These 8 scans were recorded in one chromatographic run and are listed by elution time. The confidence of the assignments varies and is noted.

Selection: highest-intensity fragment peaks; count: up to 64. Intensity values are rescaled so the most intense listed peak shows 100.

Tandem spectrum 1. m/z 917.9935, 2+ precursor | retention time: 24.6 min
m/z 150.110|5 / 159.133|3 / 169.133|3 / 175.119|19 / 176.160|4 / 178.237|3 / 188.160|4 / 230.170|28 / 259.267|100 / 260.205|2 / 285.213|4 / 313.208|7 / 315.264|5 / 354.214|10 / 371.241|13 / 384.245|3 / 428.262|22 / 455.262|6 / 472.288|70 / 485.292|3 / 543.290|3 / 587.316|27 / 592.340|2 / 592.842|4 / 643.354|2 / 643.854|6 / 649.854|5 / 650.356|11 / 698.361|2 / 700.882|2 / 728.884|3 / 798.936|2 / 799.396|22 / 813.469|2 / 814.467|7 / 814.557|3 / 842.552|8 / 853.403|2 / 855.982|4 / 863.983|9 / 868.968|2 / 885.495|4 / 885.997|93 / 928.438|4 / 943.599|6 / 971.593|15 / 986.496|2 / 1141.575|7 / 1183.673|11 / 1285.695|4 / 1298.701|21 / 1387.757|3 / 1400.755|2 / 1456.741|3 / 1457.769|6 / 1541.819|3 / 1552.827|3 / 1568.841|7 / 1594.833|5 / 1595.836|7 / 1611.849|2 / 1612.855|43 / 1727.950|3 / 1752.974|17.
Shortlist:
1. (tmt)-M(ox)ATK(tmt)EPDDTPVR isolated at M+1 (99%)
Chemical formula: C72[13C]8H134N18[15N]2O26S; Neutral mass: 1833.972 Da (M+1 peak)
Fragment matches:
ion	m/z
parent-CH4SO(2+) isotope	886.00
y4	472.29
cleaved tag	230.17
y5	587.32
y7	799.40
b8-CH4SO	1298.70
y1	175.12
b5-CH4SO	971.59
y3	371.24
b7-CH4SO	1183.67
y3-NH3	354.21
b4-CH4SO	842.55
y9(2+) isotope	643.85
y4-NH3	455.26
y11	1457.77
y9	1285.70
parent-CH4SO(2+)	885.50
y8	928.44
b3-CH4SO	485.29
b2-CH4SO	384.25
y9(2+)	643.35

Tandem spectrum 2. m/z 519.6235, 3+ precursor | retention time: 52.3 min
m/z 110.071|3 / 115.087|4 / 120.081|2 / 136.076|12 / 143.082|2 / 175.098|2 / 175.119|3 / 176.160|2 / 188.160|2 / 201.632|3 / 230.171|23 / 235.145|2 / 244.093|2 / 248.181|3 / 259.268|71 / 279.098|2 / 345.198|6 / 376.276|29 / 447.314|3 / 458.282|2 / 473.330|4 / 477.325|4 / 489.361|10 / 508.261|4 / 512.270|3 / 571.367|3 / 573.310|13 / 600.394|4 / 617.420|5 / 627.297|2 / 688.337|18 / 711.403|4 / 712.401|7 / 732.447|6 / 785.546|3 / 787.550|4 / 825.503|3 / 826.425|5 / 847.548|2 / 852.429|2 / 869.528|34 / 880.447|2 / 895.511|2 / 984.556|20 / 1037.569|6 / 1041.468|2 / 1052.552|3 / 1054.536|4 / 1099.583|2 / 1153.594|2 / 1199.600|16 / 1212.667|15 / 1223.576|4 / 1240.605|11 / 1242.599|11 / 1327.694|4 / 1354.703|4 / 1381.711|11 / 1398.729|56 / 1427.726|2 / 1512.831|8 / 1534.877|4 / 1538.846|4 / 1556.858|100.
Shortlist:
1. (tmt)-DLDDAVTVTK(tmt) with a sodium ion in place of a proton (+21.982 Da) (unlocalised) (90%)
Neutral mass: 1555.849 Da
Fragment matches:
ion	m/z
parent	1556.86
y1	376.28
cleaved tag	230.17
y7	984.56
y9	1212.67
b3	573.31
b1	345.20
y2	477.33
y6	847.55
y8	1099.58
b2	458.28

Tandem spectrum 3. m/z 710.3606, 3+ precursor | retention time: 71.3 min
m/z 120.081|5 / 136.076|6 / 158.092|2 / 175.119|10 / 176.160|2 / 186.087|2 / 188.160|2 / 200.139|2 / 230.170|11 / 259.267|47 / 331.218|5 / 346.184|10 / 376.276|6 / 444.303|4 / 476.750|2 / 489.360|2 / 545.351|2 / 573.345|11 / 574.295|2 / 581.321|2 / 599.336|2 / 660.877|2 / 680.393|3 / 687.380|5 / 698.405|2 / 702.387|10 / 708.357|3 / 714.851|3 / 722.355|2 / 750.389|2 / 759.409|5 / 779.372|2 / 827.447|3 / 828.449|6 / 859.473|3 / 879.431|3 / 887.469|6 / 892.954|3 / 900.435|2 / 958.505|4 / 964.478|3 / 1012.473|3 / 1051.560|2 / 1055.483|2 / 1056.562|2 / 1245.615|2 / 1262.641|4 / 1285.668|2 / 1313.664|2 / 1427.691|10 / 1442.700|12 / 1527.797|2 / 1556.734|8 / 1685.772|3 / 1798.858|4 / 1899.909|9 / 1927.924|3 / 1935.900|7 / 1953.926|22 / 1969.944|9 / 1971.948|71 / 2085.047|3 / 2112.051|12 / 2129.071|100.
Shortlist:
1. (tmt)-TLEEGQAVSFEIVEGNR and a sodium ion in place of a proton (+21.982 Da), position not fixed by the fragments (90%)
Neutral mass: 2128.060 Da
Fragment matches:
ion	m/z
parent	2129.07
b11	1442.70
b3	573.35
cleaved tag	230.17
y13	1427.69
b4	702.39
y1	175.12
y3	346.18
y14	1556.73
b6	887.47
b1	331.22
b5	759.41
y6	687.38
imm F	120.08
b2	444.30
b7	958.51
y16	1798.86
y15	1685.77
a6	859.47
y5	574.30
y9-NH3	1055.48
a3	545.35
y1-NH3	158.09

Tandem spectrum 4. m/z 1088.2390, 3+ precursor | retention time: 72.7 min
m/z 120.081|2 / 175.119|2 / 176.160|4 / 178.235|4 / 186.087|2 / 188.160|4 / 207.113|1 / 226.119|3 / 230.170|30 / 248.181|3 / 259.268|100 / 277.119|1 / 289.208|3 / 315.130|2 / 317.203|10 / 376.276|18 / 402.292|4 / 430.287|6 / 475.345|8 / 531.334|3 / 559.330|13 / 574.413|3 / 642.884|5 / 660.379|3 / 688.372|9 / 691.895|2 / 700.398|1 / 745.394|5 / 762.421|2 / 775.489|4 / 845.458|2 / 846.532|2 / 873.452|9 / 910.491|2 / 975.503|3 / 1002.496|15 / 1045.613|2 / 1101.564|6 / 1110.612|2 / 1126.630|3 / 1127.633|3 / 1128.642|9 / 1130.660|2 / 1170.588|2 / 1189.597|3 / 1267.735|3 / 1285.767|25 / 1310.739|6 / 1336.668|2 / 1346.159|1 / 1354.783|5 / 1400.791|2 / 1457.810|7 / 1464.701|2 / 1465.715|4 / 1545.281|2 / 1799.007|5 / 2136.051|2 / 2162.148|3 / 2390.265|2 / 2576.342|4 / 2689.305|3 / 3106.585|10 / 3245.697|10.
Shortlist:
1. (tmt)-SLEEGQEVSFEIVEGN(deam)RGPQASNVVK(tmt) isolated at M+1 (90%)
Chemical formula: C135[13C]8H231N35[15N]2O49; Neutral mass: 3261.695 Da (M+1 peak)
Fragment matches:
ion	m/z
cleaved tag	230.17
y1	376.28
b7	1002.50
b3	559.33
b1	317.20
b4	688.37
b6	873.45
y2	475.35
b2	430.29
b8	1101.56
y10(2+)	642.88
b5	745.39
y5	775.49
b11 isotope	1465.72
a2	402.29
a1	289.21
a3	531.33
y3	574.41
y10-NH3	1267.74
a4	660.38
a6	845.46
imm F	120.08
b9-H2O	1170.59
int(EGQ)	315.13
y6	846.53
b11	1464.70
y11(2+)	700.40

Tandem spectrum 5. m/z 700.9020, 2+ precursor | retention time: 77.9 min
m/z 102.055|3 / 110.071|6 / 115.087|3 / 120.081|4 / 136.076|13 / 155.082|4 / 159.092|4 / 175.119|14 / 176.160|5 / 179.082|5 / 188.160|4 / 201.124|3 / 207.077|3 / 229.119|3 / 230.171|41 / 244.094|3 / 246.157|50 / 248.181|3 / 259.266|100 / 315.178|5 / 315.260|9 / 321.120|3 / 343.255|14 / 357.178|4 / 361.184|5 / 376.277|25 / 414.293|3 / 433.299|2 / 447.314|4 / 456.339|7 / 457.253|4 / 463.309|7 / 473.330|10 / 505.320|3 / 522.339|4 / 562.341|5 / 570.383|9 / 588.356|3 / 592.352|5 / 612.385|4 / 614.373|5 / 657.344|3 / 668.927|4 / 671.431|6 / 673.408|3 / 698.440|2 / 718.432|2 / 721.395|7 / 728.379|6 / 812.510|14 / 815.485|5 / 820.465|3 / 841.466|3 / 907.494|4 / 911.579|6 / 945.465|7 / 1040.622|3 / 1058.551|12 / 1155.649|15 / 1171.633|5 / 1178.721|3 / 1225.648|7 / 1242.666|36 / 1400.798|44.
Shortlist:
1. (tmt)-LLNEIVEN(deam)AR (99%)
Chemical formula: C58[13C]4H106N15[15N]O20; Neutral mass: 1399.789 Da
Fragment matches:
ion	m/z
y2	246.16
parent	1400.80
cleaved tag	230.17
b8	1155.65
b1	343.26
b5	812.51
y1	175.12
y9	1058.55
a1	315.26
b3	570.38
b2	456.34
y8	945.47
b6	911.58
y3	361.18
int(LNE)	357.18
b7	1040.62
imm E	102.06

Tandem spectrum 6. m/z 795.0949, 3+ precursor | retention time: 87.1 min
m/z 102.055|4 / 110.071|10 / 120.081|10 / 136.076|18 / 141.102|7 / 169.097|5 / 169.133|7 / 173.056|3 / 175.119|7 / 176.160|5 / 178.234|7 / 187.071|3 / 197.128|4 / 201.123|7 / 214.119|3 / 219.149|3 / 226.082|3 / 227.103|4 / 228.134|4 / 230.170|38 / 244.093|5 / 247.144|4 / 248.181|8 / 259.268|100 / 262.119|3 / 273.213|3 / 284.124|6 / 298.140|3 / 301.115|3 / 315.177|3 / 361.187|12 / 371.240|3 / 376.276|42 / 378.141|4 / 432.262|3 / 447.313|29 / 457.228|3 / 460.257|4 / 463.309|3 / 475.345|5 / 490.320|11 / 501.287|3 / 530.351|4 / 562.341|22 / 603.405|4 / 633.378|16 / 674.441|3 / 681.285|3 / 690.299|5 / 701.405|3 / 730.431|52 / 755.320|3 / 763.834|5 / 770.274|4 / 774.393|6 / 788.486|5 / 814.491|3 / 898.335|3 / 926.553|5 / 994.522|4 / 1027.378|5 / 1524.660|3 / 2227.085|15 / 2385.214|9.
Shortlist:
1. VFNVLGENIDLNEPVPADAK(tmt) (90%)
Chemical formula: C104[13C]4H172N25[15N]O34; Neutral mass: 2382.263 Da
Fragment matches:
ion	m/z
y5	730.43
y1	376.28
cleaved tag	230.17
y2	447.31
y3	562.34
y4	633.38
b3	361.19
imm F	120.08
int(PAD)	284.12
y7	926.55
imm E	102.06
b2	247.14
b4	460.26
a2	219.15
int(GEN)	301.12
a4	432.26

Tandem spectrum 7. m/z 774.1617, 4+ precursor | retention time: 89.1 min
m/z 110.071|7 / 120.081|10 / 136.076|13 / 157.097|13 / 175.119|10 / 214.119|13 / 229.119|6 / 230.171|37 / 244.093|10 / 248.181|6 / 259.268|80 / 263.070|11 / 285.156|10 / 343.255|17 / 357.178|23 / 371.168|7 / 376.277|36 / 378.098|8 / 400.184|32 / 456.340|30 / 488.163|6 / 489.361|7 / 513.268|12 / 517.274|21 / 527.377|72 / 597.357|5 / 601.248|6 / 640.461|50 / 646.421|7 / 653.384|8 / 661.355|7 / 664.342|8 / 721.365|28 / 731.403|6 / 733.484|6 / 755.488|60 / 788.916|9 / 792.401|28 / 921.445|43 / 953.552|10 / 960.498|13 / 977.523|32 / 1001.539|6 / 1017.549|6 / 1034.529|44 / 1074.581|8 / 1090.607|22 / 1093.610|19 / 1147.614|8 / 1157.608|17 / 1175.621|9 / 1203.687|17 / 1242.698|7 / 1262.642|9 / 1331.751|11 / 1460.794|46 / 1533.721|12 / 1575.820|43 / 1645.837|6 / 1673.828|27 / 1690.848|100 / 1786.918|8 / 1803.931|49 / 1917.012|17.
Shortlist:
1. (tmt)-LIAIDM(ox)DGTLLN(deam)DEQLISDENRK(tmt) isolated at M+2 (70%)
2. (tmt)-LIAIDM(ox)DGTLLNDEQ(deam)LISDENRK(tmt) isolated at M+2 (15%)
Neutral mass: 3092.618 Da (M+2 peak)
Fragment matches (best match):
ion	m/z
y12	1690.85
b3	527.38
b5	755.49
b4	640.46
y13	1803.93
y10	1460.79
y11	1575.82
cleaved tag	230.17
y1	376.28
y6	977.52
b2	456.34
y12-NH3	1673.83
y7	1090.61
y14	1917.01
b9-H2O	1157.61
y8	1203.69
b1	343.26
y6-NH3	960.50
int(DM(ox))	263.07
y9	1331.75
b7-CH4SO	953.55
int(EN)	244.09
b9	1175.62
b8	1074.58
int(DM(ox)D)	378.10
y13-NH3	1786.92
y3	646.42
b7	1017.55
int(ID)	229.12
int(N(deam)DEQ)	488.16

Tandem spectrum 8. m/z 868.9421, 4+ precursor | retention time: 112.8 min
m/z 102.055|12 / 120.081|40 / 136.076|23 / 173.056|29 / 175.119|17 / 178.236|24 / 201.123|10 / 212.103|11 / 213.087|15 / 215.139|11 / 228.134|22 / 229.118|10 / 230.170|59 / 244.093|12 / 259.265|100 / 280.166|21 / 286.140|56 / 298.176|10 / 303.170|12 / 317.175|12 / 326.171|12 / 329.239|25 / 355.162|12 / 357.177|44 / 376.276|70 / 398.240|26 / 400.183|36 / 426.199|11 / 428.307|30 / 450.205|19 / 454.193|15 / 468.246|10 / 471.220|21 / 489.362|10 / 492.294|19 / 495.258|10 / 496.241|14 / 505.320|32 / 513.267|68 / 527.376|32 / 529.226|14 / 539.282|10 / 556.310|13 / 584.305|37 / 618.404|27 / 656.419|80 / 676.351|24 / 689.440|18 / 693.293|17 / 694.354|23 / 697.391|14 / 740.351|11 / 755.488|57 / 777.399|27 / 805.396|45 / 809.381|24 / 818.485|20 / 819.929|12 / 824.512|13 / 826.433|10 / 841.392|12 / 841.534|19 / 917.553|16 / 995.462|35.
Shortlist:
1. GLNTAVGDEGGFAPNLGSNEEALQTIVEAIEK(tmt) (60%)
2. none of these (40%)
Neutral mass: 3471.739 Da
Fragment matches:
ion	m/z
y1	376.28
cleaved tag	230.17
imm F	120.08
y2	505.32
y3	618.40
y5	818.49
y4	689.44
y6	917.55
b6	556.31
imm E	102.06
b6-NH3	539.28

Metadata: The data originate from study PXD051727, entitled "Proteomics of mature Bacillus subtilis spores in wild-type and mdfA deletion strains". The analysed material came from Bacillus subtilis PY79. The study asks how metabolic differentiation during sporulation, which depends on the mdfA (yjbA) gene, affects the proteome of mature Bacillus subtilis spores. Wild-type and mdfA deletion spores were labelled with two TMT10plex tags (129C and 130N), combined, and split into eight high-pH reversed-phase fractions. Recorded for this sample: strain: PY79; material: mature spores; extract: high pH reversed-phase peptide fraction; fraction: 2. Digestion protease: trypsin. Measured on Orbitrap Fusion.